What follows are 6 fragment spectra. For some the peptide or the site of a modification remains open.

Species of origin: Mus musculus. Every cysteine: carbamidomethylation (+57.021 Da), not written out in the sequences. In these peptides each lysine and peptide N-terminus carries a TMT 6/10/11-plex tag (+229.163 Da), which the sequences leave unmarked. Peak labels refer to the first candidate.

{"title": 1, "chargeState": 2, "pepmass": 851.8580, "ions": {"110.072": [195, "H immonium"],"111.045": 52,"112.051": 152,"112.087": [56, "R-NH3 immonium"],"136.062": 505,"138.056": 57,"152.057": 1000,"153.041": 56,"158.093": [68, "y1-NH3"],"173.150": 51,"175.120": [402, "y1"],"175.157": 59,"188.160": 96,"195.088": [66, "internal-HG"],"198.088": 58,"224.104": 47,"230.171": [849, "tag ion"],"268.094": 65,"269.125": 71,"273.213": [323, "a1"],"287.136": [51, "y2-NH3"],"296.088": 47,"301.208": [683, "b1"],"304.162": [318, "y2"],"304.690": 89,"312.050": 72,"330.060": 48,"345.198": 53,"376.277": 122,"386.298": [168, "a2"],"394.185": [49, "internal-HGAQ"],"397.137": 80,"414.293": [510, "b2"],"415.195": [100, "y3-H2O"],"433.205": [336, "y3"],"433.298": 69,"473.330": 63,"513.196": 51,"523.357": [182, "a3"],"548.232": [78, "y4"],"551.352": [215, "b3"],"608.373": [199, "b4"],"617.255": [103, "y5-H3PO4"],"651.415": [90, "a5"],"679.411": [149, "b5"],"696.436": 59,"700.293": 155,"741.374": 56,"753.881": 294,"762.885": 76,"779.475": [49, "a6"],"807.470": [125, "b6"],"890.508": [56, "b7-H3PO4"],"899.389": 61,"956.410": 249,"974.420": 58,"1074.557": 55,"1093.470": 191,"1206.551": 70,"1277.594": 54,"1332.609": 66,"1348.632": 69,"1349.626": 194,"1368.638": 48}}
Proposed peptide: ALHGAQT[Phospho]S[Phospho]DEER (prob. 99%)

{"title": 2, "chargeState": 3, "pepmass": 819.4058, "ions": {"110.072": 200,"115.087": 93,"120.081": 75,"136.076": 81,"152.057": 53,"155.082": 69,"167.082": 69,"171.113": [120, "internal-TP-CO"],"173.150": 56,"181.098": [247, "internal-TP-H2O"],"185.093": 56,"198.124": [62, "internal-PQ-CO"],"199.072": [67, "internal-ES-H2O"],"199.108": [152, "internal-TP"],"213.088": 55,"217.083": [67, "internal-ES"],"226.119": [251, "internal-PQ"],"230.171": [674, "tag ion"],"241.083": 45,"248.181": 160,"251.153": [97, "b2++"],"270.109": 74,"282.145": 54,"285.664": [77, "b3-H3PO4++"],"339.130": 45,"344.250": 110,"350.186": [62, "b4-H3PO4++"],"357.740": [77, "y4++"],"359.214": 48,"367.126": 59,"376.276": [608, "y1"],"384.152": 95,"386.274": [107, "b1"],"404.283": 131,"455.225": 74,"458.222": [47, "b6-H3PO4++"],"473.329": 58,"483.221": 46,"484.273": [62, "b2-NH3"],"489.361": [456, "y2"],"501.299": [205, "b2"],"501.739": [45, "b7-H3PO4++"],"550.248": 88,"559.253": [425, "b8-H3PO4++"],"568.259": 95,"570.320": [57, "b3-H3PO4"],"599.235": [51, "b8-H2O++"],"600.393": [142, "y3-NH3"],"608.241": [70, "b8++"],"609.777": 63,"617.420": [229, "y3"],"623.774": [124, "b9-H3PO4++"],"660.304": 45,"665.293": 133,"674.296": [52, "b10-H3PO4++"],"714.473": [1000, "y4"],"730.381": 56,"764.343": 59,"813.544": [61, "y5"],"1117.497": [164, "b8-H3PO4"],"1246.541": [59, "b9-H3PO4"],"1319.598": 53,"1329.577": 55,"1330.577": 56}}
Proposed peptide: RDS[Phospho]ESESDETPTVPQLK (prob. 95%)

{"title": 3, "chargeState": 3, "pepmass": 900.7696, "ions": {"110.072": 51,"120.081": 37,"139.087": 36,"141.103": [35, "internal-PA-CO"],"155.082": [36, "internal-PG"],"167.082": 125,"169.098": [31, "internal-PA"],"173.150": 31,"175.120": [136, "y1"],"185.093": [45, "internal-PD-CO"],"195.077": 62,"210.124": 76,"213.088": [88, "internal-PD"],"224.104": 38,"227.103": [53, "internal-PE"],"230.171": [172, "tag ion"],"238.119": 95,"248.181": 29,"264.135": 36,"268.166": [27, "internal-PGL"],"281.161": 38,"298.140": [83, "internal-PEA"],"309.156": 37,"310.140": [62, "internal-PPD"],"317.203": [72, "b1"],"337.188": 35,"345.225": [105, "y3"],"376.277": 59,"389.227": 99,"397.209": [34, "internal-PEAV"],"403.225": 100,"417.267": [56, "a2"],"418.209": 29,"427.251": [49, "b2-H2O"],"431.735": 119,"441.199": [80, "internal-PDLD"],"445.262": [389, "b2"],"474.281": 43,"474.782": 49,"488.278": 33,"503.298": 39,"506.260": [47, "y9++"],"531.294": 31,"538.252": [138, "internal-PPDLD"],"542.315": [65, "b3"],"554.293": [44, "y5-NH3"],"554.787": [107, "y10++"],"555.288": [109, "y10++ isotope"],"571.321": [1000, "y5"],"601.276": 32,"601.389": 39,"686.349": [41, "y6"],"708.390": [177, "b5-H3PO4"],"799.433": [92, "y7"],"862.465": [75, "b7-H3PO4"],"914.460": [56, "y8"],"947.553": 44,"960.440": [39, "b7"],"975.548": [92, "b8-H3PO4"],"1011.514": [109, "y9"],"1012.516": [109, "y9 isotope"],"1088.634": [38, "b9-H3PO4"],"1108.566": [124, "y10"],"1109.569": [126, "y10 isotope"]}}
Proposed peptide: SQPPS[Phospho]PGLIAS[Phospho]PAPPDLDPEAVR (prob. 99%)

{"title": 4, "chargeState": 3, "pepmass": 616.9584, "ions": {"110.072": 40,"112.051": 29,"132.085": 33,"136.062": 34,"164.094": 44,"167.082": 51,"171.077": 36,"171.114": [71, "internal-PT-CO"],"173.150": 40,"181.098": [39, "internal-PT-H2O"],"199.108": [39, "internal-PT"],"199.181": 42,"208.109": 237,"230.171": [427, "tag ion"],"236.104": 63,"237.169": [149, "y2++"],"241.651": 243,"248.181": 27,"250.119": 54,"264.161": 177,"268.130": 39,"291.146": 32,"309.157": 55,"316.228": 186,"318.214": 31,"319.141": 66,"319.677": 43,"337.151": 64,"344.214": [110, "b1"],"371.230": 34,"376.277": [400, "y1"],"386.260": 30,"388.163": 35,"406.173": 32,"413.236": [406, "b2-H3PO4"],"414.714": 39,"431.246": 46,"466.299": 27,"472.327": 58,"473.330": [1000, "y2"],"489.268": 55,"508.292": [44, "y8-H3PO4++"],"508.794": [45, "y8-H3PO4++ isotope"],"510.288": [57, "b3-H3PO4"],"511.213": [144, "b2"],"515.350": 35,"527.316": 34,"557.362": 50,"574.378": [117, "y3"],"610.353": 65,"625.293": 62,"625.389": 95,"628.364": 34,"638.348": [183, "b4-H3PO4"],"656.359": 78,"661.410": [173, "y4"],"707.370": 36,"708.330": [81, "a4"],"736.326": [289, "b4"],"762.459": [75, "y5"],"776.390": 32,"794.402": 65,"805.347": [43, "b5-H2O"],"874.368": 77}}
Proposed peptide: NS[Phospho]PQSS[Phospho]PTSTPK (prob. 85%) / NS[Phospho]PQS[Phospho]SPTSTPK (prob. 15%)
The peaks do not settle the modification site.

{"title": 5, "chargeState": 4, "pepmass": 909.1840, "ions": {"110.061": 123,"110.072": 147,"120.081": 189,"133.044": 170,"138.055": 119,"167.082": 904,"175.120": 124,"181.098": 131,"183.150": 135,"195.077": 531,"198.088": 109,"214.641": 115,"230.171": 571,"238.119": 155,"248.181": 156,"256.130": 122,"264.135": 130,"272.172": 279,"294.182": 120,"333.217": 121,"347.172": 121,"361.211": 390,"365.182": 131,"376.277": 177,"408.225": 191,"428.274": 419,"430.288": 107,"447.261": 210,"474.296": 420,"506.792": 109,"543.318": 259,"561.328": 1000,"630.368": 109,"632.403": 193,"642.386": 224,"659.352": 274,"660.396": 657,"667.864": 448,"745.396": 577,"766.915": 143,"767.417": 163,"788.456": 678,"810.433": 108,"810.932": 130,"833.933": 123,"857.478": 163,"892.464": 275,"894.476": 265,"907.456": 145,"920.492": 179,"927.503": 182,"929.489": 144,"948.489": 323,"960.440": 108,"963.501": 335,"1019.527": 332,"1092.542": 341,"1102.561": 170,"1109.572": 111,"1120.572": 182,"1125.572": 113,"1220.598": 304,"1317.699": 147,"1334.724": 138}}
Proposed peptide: none found

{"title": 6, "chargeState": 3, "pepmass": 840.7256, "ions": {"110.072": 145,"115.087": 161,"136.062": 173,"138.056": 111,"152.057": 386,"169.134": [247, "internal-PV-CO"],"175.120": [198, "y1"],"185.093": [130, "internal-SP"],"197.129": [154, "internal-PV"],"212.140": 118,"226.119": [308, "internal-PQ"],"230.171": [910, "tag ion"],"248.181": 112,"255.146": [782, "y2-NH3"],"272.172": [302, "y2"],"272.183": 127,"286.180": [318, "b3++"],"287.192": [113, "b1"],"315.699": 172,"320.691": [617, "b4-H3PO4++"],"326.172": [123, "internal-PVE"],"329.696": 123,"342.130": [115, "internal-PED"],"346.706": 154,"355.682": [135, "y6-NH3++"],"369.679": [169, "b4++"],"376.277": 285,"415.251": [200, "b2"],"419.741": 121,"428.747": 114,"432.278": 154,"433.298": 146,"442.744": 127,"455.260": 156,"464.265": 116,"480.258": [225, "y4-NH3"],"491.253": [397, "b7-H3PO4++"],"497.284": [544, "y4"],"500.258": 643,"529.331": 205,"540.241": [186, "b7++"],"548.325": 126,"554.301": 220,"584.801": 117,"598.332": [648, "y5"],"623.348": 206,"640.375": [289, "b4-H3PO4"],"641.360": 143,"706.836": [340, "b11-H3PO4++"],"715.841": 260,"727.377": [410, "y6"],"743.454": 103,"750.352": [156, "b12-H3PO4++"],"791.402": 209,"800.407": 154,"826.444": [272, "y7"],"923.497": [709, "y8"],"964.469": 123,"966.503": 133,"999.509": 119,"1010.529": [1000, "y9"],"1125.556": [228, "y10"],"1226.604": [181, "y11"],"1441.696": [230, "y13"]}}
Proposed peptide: GQRS[Phospho]PEDSQTDSPVETPQPR (prob. 85%) / GQRSPEDS[Phospho]QTDSPVETPQPR (prob. 15%)
The peaks do not settle the modification site.